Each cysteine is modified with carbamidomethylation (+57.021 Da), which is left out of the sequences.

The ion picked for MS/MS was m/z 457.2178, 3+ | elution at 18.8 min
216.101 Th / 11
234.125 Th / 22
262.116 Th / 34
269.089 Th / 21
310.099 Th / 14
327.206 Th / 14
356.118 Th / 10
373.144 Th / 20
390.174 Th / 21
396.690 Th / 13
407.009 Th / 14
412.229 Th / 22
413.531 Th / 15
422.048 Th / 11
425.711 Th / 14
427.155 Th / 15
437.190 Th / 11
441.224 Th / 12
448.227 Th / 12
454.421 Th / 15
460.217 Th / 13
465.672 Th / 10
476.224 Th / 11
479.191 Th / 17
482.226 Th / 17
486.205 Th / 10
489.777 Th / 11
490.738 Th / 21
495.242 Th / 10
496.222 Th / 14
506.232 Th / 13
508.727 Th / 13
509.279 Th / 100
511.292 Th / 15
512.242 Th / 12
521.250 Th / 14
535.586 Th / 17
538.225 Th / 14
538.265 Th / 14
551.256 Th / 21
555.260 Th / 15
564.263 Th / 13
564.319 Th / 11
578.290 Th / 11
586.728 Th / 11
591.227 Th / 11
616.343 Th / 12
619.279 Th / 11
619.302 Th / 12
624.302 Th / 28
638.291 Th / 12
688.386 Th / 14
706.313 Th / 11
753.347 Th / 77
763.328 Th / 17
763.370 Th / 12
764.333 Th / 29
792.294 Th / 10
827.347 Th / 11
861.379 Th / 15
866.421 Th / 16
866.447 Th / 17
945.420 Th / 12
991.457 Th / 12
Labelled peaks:
y3 +HQK	412.229
y4 +P	509.279
y5 +D	624.302
y6 +E	753.347
y7 +L	866.447
y8²⁺ +N	490.738
y9²⁺ +F	564.263
b3 +NQF	390.174
b7	861.379
y8-NH3²⁺	482.226
y9-H2O²⁺	555.260
y10-H2O²⁺	619.302
b3-NH3	373.144
b4-H2O	486.205
Putative IDs: {"NQFNLEDPHQK": "99%"}
Chemical formula: C59H88N18O20
Precursor error: -7.8 ppm
Bonds covered: 7 of 10
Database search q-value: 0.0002
Protein match: cGMP-specific 3',5'-cyclic phosphodiesterase (PDE5A, O76074)
Taxon: Homo sapiens
Measured neutral mass: 1368.632 Da
Order taken from the database: N1-Q2, H9-K11

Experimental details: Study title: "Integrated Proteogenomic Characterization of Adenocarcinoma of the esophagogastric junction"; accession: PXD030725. Taxonomy: Homo sapiens. Sample conditions: material: esophagogastric junction tissue. Proteins were proteolysed with trypsin. The spectra were recorded on autoflex.